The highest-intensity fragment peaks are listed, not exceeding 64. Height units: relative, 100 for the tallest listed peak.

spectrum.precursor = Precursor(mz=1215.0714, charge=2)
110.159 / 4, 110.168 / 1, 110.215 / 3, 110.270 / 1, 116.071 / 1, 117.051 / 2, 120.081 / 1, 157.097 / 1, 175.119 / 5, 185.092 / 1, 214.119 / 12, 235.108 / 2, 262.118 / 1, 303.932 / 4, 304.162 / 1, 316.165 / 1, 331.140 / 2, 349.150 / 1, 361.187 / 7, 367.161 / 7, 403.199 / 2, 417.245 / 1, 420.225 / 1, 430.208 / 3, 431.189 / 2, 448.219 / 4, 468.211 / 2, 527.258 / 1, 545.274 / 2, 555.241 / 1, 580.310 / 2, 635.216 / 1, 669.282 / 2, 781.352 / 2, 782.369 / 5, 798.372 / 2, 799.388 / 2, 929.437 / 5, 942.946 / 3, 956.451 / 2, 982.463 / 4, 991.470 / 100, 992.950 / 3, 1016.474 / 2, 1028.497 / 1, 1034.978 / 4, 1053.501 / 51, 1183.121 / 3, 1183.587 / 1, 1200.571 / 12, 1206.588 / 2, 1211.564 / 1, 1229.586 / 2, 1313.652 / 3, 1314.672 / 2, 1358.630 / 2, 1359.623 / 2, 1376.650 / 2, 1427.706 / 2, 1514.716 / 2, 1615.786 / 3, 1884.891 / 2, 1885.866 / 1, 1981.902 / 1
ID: VNFSPPGDTSNLFPGTW[Dioxidation]YLER
Probability: 0.90
Modified residues: dioxidation on W17 | Precursor error: -2.2 ppm | Backbone bonds with an ion: 16 of 20 | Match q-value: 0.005
Labelled peaks:
110.159 / 4 = unassigned, 110.168 / 1 = unassigned, 110.215 / 3 = unassigned, 110.270 / 1 = unassigned, 116.071 / 1 = unassigned, 117.051 / 2 = unassigned, 120.081 / 1 = immonium F, 157.097 / 1 = int(SP-CO), 175.119 / 5 = y1+, 185.092 / 1 = int(SP), 214.119 / 12 = b2+, 235.108 / 2 = int(FS), 262.118 / 1 = int(NF), 303.932 / 4 = unassigned, 304.162 / 1 = y2+, 316.165 / 1 = unassigned, 331.140 / 2 = int(NFS-H2O), 349.150 / 1 = int(NFS), 361.187 / 7 = b3+, 367.161 / 7 = int(PPGD), 403.199 / 2 = int(FPGT), 417.245 / 1 = y3+, 420.225 / 1 = a4+, 430.208 / 3 = b4-H2O+, 431.189 / 2 = b4-NH3+, 448.219 / 4 = b4+, 468.211 / 2 = int(PPGDT), 527.258 / 1 = b5-H2O+, 545.274 / 2 = b5+, 555.241 / 1 = int(PPGDTS), 580.310 / 2 = y4+, 635.216 / 1 = unassigned, 669.282 / 2 = unassigned, 781.352 / 2 = y5-NH3+, 782.369 / 5 = unassigned, 798.372 / 2 = y5+, 799.388 / 2 = y13-H2O++, 929.437 / 5 = unassigned, 942.946 / 3 = y16++, 956.451 / 2 = y7+, 982.463 / 4 = y17-H2O++, 991.470 / 100 = y17++, 992.950 / 3 = unassigned, 1016.474 / 2 = unassigned, 1028.497 / 1 = unassigned, 1034.978 / 4 = y18++, 1053.501 / 51 = y8+, 1183.121 / 3 = unassigned, 1183.587 / 1 = unassigned, 1200.571 / 12 = y9+, 1206.588 / 2 = unassigned, 1211.564 / 1 = b12-H2O+, 1229.586 / 2 = b12+, 1313.652 / 3 = y10+, 1314.672 / 2 = unassigned, 1358.630 / 2 = b13-H2O+, 1359.623 / 2 = b13-NH3+, 1376.650 / 2 = b13+, 1427.706 / 2 = y11+, 1514.716 / 2 = y12+, 1615.786 / 3 = y13+, 1884.891 / 2 = y16+, 1885.866 / 1 = unassigned, 1981.902 / 1 = y17+

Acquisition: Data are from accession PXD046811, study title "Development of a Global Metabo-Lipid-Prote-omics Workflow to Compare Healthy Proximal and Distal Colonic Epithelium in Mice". The material is from Mus musculus. The sample: genotype: wild type; health: healthy. Digestion: trypsin. Run on Q Exactive HF-X, fragmented with HCD.